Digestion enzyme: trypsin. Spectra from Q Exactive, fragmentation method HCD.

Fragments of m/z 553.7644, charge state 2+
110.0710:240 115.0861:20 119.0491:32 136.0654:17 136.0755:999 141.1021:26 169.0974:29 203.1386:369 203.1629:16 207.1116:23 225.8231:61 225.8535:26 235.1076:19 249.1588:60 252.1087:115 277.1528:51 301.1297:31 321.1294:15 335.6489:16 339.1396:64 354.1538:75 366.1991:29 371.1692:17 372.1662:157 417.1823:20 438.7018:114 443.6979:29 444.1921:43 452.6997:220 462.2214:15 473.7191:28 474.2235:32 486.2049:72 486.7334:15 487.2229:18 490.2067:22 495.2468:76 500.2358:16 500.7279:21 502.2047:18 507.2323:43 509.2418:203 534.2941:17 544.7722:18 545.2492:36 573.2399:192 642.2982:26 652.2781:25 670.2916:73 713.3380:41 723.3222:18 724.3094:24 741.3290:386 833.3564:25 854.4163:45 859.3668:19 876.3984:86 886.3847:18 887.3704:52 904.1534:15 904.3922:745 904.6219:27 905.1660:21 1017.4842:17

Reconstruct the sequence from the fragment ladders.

The neutral mass is 1105.514 Da for the 2+ precursor at m/z 553.7644.

y ions read from the C-terminal end; the starting point is water plus a proton (19.018):
y2 203.1386: +184.1208 = maybe A + L/I; order not shown
y3 366.1991: +163.0605 = Y
y5 534.2941: +168.0950 = maybe A + P; order not shown
Whole peptide (MH+) minus the last y ion: 572.23 = a stretch that the mass alone does not identify

b series from the N-terminal end, starting value H+ (1.007):
b2 235.1076: +234.1003 = maybe A + Y, or F + S, or H + P; order not shown
b3 372.1662: +137.0586 = H
b4 486.2049: +114.0387 = N
b5 573.2399: +87.0350 = S
b6 670.2916: +97.0517 = P
b7 741.3290: +71.0374 = A
b8 904.3922: +163.0632 = Y
b9 1017.4842: +113.0920 = L/I
From the last b ion up to MH+ less water: 71.03 = A

The steps fix [234.1003]HNSPAYLA, where a mass stands for residues that they leave open. Mass does not tell L from I, so L stands for either.

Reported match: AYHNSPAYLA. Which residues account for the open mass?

- AY: calculated 234.100, observed 234.1003
Peptide mass: 1105.519 Da (calculated).

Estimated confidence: 99%
Annotation:
imm(H) 110.0710
imm(Y) 136.0755
internal-PA-CO 141.1021
internal-PA 169.0974
y2 203.1386
a2 207.1116
b2 235.1076
internal-YL-CO 249.1588
internal-HN 252.1087
internal-YL 277.1528
internal-YH 301.1297
internal-HNS-H2O 321.1294
b6^2 335.6489
internal-HNS 339.1396
b3-H2O 354.1538
y3 366.1991
b7^2 371.1692
b3 372.1662
b8-H2O^2 443.6979
b8-NH3^2 444.1921
b8^2 452.6997
b4 486.2049
b9-H2O^2 500.2358
b9-NH3^2 500.7279
internal-YHNS 502.2047
b9^2 509.2418
y5 534.2941
p-NH3^2 545.2492
b5 573.2399
a6 642.2982
b6-H2O 652.2781
b6 670.2916
a7 713.3380
b7-H2O 723.3222
b7-NH3 724.3094
b7 741.3290
y8-H2O 854.4163
a8 876.3984
b8-H2O 886.3847
b8-NH3 887.3704
b8 904.3922
b9 1017.4842